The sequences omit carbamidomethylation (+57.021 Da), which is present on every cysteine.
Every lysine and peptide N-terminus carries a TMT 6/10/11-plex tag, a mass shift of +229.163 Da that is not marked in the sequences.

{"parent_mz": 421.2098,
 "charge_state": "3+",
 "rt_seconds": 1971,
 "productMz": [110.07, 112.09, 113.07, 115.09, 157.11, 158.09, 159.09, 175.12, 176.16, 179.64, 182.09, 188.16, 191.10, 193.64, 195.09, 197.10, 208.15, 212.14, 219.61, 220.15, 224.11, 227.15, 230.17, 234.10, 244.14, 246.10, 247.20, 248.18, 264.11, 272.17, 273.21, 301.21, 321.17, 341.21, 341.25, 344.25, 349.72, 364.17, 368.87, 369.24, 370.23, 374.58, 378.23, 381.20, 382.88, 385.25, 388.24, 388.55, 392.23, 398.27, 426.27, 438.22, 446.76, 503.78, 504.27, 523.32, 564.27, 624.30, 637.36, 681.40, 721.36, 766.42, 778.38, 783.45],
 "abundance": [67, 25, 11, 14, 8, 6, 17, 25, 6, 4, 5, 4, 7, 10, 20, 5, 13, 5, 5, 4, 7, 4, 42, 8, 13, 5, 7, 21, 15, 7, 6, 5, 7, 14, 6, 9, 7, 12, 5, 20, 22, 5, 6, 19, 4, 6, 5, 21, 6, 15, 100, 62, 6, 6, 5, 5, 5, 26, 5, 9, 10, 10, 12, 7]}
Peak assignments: 110.07: imm H; 112.09: imm R-NH3; 157.11: y1-H2O; 158.09: y1-NH3; 159.09: imm W; 175.12: y1; 191.10: y3-H3PO4(2+); 193.64: b1(2+); 195.09: int(GH); 219.61: y4-H3PO4(2+); 230.17: tag ion; 244.14: y2-H3PO4; 381.20: y3-H3PO4; 388.55: parent-H3PO4(3+); 392.23: b5(2+); 426.27: b2-NH3; 438.22: y4-H3PO4; 523.32: b3-NH3; 624.30: y5-H3PO4; 721.36: y6-H3PO4; 766.42: b5-NH3; 778.38: y7-H3PO4; 783.45: b5
Call: RGPWGHS[+79.9663]R (confident, 99%)
Elemental formula: C49[13C]4H82N18[15N]O15P
Theoretical neutral mass: 1260.6080 Da
Matched intensity: 61%
Protein's organism: Homo sapiens
Observed mass: 1260.608 Da

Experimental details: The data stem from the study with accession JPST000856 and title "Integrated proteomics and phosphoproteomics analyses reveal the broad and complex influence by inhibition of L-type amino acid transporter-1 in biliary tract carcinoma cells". Sample from Homo sapiens. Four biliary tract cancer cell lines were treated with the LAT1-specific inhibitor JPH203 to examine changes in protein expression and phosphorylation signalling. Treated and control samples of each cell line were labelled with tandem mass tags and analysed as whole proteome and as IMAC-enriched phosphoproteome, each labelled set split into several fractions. Proteolytic enzyme: trypsin. The peptides were measured on Q Exactive.